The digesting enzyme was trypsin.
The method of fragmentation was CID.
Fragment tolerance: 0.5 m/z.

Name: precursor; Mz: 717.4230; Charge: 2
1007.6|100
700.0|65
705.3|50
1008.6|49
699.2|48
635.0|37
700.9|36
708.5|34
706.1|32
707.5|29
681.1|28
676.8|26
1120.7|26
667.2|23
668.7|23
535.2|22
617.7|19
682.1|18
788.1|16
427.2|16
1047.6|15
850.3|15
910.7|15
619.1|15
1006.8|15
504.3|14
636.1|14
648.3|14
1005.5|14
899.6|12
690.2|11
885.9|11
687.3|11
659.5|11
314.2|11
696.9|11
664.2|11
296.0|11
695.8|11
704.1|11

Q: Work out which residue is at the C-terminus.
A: Lysine, symbol K.

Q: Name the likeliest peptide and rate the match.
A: EAILPYVLFIQK
Certainty: 99%
Other contenders: n/a

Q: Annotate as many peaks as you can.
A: b(3) at 314.2; b(4) at 427.2; y(8)(2+) at 504.3; y(4) at 535.2; y(10)(2+) at 617.7; y(5) at 648.3; b(6) at 687.3; precursor-H2O(2+) at 708.5; b(8) at 899.6; y(7) at 910.7; y(8) at 1007.6; y(8) M+1 at 1008.6; y(9) at 1120.7

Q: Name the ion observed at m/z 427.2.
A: mz=427.2; ion=b(4); description=the first 4 residues (EAIL), charge 1+

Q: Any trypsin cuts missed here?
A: No.

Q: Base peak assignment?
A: What appears at m/z 1007.6 is y(8), namely the last 8 residues (PYVLFIQK), charge 1+.

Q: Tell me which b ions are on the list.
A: b3, b4, b6 and b8.